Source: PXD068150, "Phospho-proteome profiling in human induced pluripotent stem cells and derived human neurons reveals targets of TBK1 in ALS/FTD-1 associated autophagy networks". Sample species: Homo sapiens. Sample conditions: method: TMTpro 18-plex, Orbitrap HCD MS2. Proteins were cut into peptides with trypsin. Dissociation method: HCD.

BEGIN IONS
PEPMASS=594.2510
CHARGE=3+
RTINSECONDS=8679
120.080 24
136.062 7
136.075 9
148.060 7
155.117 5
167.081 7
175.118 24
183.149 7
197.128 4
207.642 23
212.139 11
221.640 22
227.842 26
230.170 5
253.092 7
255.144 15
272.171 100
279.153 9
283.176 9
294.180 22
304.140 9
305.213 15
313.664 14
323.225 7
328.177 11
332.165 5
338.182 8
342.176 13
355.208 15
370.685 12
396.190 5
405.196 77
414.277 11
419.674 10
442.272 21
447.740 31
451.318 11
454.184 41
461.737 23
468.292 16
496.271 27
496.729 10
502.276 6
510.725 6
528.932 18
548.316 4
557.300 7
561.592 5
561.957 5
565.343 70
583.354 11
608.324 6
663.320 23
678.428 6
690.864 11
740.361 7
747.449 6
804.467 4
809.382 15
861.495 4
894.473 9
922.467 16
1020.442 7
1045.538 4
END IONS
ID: [TMTpro]-HDS[Phospho]GGS[Phospho]LPLT[Phospho]PR
Chance of being right: 0.99
Chemical formula: C60[13C]7H113N18[15N]2O30P3 | Intensity explained: 49% | Protein match: Protein HEXIM2 (HEXIM2, Q96MH2) | Protein positions: 37-48 | Order not shown by the fragments: S3-G5, S6-L7, P8-T10
Fragment matches:
175.118 → y1
272.171 → y2
663.320 → y5
332.165 → y5²⁺
442.272 → b1
221.640 → b1²⁺
557.300 → b2
279.153 → b2²⁺
419.674 → b5²⁺
255.144 → y2-NH3
355.208 → y3-H3PO4
468.292 → y4-H3PO4
565.343 → y5-H3PO4
283.176 → y5-H3PO4²⁺
678.428 → y6-H3PO4
313.664 → b3-H3PO4²⁺
342.176 → b4-H3PO4²⁺
740.361 → b5-H3PO4
370.685 → b5-H3PO4²⁺
454.184 → b6-H3PO4²⁺
1020.442 → b7-H3PO4
510.725 → b7-H3PO4²⁺
414.277 → a1
561.592 → precursor-H3PO4³⁺
305.213 → intact tag